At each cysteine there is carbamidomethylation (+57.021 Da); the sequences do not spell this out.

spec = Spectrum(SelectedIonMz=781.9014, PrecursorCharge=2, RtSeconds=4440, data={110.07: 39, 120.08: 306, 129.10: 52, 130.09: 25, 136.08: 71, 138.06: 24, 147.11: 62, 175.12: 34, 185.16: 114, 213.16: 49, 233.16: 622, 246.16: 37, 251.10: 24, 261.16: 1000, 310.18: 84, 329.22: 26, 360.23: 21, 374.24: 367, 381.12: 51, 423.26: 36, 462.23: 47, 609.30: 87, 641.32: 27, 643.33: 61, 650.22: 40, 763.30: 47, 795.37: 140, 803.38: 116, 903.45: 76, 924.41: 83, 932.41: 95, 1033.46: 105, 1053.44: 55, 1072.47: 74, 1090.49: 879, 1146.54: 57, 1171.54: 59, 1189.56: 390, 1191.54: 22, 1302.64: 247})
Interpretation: IFLVGTECGYIYK (99%)
Precursor error: +2.0 ppm
Intensity explained: 84%
Source protein: Uncharacterized protein, isoform B (Dmel\CG9313, A0A0B4LG18)
Taxon: Drosophila melanogaster
Measured neutral mass: 1561.788 Da
Residues whose order the peaks leave open: I1-F2, C8-Y10
Peaks accounted for: 147.11 -> y1, 310.18 -> y2, 423.26 -> y3, 803.38 -> y6, 932.41 -> y7, 1033.46 -> y8, 1090.49 -> y9, 1189.56 -> y10, 1302.64 -> y11, 261.16 -> b2, 374.24 -> b3, 129.10 -> y1-H2O, 130.09 -> y1-NH3, 1072.47 -> y9-H2O, 1171.54 -> y10-H2O, 233.16 -> a2, 185.16 -> internal-LV-CO, 213.16 -> internal-LV, 360.23 -> internal-FLV, 381.12 -> internal-CGY, 120.08 -> imm. F, 136.08 -> imm. Y
Looks chimeric with: AFVHWYVGEGM(ox)EEGEFSEAR/3 at m/z 782.67, with 175.12 -> y1, 246.16 -> y2, 462.23 -> y4, 609.30 -> y5, 641.32 -> b5, 795.37 -> y7, 903.45 -> b7, 924.41 -> y8, 1053.44 -> y9

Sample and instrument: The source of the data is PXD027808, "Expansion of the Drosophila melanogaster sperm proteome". Taxonomy: Drosophila melanogaster. The sample: strain: w1118; material: sperm from seminal vesicles; time: 7 days old; medium: cornmeal medium. Digest: trypsin. Acquired on Q Exactive.